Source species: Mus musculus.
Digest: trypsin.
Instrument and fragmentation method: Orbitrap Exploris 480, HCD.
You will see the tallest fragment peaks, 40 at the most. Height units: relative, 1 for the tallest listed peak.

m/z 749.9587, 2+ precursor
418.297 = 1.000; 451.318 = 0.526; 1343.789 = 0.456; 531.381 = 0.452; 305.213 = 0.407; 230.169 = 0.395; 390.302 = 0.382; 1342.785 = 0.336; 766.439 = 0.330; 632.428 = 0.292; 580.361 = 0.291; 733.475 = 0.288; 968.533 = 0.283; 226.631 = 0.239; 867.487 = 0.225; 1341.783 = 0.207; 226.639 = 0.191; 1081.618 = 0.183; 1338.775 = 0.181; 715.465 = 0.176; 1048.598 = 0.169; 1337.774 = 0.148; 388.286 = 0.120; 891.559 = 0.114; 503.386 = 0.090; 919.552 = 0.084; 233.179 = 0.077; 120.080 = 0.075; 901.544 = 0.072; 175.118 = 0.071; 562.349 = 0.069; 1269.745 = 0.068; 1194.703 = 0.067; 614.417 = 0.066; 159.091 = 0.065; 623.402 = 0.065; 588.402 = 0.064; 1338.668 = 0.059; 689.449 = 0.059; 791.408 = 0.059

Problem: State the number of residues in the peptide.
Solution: 7 residues.

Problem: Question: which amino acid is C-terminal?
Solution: Lysine, symbol K.

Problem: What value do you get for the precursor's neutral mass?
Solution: 1497.903 Da, where the mass equals 2 times (m/z − 1.00728).

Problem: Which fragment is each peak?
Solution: 451.318 = y1 | 580.361 = y2 | 766.439 = y3 | 867.487 = y4 | 968.533 = y5 | 1081.618 = y6 | 418.297 = b1 | 531.381 = b2 | 632.428 = b3 | 733.475 = b4 | 919.552 = b5 | 1048.598 = b6 | 562.349 = y2-18 | 614.417 = b3-18 | 715.465 = b4-18 | 901.544 = b5-18 | 390.302 = a1 | 503.386 = a2 | 891.559 = a5 | 159.091 = Imm-W | 305.213 = whole tag

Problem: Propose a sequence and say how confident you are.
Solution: [+304.2071]-LITTWEK[+304.2071]
Confidence: very strong, 99%
Could also be: none

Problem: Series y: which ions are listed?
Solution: y1, y2, y3, y4, y5 and y6.

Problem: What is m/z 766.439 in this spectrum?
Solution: The identity of the m/z 766.439 peak is y3: the last 3 residues (WEK), charge 1+.

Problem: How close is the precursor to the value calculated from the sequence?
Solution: The calculated value is m/z 749.9599, and the resulting error is -1.6 ppm.